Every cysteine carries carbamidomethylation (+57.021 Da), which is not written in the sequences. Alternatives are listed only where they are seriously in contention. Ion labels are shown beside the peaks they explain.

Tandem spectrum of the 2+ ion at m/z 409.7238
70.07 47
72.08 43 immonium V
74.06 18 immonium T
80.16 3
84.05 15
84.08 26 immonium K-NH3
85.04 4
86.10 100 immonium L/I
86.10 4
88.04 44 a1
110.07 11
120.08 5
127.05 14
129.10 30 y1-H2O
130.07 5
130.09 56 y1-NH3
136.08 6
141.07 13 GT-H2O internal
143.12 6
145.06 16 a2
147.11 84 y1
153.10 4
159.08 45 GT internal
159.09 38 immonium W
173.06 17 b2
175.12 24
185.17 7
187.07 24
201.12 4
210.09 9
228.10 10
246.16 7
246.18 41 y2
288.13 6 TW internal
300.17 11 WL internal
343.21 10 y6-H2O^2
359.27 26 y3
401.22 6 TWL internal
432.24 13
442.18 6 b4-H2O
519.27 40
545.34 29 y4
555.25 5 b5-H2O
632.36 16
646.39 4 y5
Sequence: DGTWLVK (almost certain, 99%)
Elemental formula: C38H59N9O11; Calculated monoisotopic mass: 817.4334 Da; Precursor error: -0.4 ppm; Matched intensity: 71%; Bond coverage: 5 of 6; Protein match: Probable malate:quinone oxidoreductase (mqo, A0A4Y4B1B1); Neutral mass: 817.433 Da

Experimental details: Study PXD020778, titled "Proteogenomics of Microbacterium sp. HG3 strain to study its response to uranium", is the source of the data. Species: Microbacterium sp. Cleavage enzyme: trypsin. Mass spectrometer used: Q Exactive HF.